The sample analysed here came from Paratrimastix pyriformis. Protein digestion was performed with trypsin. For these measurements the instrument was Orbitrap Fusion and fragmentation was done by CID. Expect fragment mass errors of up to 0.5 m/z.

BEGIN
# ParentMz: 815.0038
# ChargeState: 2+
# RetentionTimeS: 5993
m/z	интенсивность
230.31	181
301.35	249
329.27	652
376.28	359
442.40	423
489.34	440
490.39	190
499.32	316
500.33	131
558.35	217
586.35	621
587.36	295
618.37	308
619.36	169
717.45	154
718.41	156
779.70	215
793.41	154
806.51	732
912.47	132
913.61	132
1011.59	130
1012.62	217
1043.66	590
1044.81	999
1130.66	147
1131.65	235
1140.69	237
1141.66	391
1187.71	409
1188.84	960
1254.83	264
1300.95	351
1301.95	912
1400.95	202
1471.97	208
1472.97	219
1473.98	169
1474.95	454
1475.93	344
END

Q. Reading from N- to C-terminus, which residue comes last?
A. K (lysine).

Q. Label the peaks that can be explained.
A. y1 at 376.28, y2 at 489.34, y3 at 618.37, y4 at 717.45, y7 at 1043.66, y8 at 1130.66, y9 at 1187.71, y10 at 1300.95, b1 at 329.27, b2 at 442.40, b3 at 499.32, b4 at 586.35, b7 at 912.47, b8 at 1011.59, b9 at 1140.69, a1 at 301.35, a4 at 558.35, y2+i at 490.39, b3+i at 500.33, b4+i at 587.36

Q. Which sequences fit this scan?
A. (tmt)-VIGSPTQVELK(tmt)
Probability correct: 0.99